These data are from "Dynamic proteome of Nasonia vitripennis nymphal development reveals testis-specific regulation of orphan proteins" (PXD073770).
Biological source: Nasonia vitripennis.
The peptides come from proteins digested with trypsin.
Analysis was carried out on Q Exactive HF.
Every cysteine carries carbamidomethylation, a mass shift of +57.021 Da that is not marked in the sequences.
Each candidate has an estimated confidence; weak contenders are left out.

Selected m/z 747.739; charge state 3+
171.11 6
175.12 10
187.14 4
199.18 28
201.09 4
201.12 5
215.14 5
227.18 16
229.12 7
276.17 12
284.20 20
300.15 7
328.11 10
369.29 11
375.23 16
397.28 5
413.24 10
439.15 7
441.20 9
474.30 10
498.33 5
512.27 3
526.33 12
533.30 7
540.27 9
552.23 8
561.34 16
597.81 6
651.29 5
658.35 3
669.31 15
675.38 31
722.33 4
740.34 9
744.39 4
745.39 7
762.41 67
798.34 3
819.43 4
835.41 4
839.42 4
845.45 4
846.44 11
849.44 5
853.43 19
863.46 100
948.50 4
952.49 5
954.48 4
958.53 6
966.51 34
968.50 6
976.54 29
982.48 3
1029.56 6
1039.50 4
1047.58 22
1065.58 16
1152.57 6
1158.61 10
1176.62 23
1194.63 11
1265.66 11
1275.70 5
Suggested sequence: LLGIEPDDLVEALTSNSVVTR - 0.99
Mods: none; Molecular formula: C97H165N25O35; Explained intensity: 87%; Neutral mass: 2240.195 Da
Fragment ions: int(LG) 171.11 | y1 175.12 | int(LT-CO) 187.14 | a2 199.18 | int(EA) 201.09 | int(VT) 201.12 | int(LT) 215.14 | b2 227.18 | int(DL) 229.12 | y2 276.17 | b3 284.20 | int(GIE) 300.15 | int(PDD) 328.11 | a4 369.29 | y3 375.23 | b4 397.28 | int(PDDL) 441.20 | y4 474.30 | a5 498.33 | b5 526.33 | int(PDDLV) 540.27 | y5 561.34 | y6-NH3 658.35 | int(PDDLVE) 669.31 | y6 675.38 | y7-H2O 744.39 | y7-NH3 745.39 | y7 762.41 | b8-H2O 835.41 | y8-H2O 845.45 | y8-NH3 846.44 | y16-H2O^2 849.44 | b8 853.43 | y8 863.46 | b9-H2O 948.50 | y9-H2O 958.53 | b9 966.51 | y9 976.54 | y10-H2O 1029.56 | y10 1047.58 | b10 1065.58 | y11-H2O 1158.61 | y11 1176.62 | b11 1194.63 | b12 1265.66 | y12 1275.70